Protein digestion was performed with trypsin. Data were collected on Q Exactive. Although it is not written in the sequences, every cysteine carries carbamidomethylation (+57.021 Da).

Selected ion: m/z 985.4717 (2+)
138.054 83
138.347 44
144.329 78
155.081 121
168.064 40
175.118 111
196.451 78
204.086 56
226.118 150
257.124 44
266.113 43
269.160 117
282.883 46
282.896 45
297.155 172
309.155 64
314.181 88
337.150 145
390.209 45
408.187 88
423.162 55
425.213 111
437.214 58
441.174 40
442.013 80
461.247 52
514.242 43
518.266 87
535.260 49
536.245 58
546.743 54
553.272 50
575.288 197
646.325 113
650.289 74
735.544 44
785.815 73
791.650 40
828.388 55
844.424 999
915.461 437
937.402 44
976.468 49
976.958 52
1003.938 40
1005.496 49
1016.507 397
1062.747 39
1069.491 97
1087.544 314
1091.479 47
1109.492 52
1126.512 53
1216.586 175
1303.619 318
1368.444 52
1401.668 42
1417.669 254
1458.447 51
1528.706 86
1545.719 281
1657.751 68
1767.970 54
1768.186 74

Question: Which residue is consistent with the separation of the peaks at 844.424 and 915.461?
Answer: Peak-to-peak difference 71.037; matches alanine (A), residue mass 71.037.

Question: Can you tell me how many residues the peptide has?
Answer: 21 amino acid residues.

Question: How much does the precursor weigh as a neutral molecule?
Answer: M = (m/z − 1.00728) × 2 = 1968.929 Da.

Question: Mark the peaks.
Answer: y1 175.118; y3 390.209; y4 461.247; y5 518.266; y6 575.288; y7 646.325; y9 844.424; y10 915.461; y11 1016.507; y12 1087.544; y13 1216.586; y14 1303.619; y15 1417.669; y16 1545.719; b2 155.081; b3 226.118; b4 297.155; b5 425.213; b6 553.272; b12 1126.512; y16-17 1528.706; y17-18^2 828.388; b5-17 408.187; b6-18 535.260; b6-17 536.245; b7-17 650.289; b10-17 937.402; b12-17 1109.492; a4 269.160; p-18^2 976.468; p-17^2 976.958; internal-QQ 257.124

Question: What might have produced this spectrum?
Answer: GPAAQQNSEATAPTAGGASQR (confidence 99%)

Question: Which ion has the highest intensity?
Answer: What appears at m/z 844.424 is y9, namely the last 9 residues (PTAGGASQR), charge 1+.

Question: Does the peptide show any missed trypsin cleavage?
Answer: None present.

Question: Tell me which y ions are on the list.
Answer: y1, y3, y4, y5, y6, y7, y9, y10, y11, y12, y13, y14, y15 and y16.